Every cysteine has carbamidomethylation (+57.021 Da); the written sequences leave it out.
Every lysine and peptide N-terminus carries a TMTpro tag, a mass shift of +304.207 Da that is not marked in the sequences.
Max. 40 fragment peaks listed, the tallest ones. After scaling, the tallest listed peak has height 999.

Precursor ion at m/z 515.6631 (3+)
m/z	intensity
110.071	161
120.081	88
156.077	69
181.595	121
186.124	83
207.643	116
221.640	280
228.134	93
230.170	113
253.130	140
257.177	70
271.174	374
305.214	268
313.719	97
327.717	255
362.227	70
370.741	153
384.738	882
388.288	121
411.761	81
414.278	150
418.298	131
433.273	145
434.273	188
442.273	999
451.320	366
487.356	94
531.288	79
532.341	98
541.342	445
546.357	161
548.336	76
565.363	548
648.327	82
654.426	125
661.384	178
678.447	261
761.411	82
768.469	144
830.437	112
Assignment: HVLNVLNK
Confidence in the match: secure
PTMs: only the fixed ones
Chemical formula: C58[13C]14H123N15[15N]4O17
Precursor error: -1.3 ppm
Bond coverage: 7 of 7
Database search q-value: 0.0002
Observed mass: 1543.967 Da
Annotation: 110.071 is imm H; 221.640 is b1²⁺; 228.134 is int. LN; 271.174 is b2²⁺; 305.214 is intact tag; 327.717 is b3²⁺; 384.738 is b4²⁺; 414.278 is a1; 434.273 is b5²⁺; 442.273 is b1; 451.320 is y1; 541.342 is b2; 548.336 is y2-NH3; 565.363 is y2; 654.426 is b3; 678.447 is y3; 768.469 is b4

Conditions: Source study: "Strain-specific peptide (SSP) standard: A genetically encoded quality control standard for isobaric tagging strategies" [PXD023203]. Sample: Mus musculus. Recorded for this sample: material: liver; mixed channels: liver from 8 mouse strains (129S1/SvImJ, A/J, C57BL/6J, CAST/EiJ, NOD/ShiLtJ, NZO/HlLtJ, PWK/PhJ, WSB/EiJ). Protein cleavage by trypsin. The fragmentation method was HCD, and the measurements were made on Orbitrap Eclipse.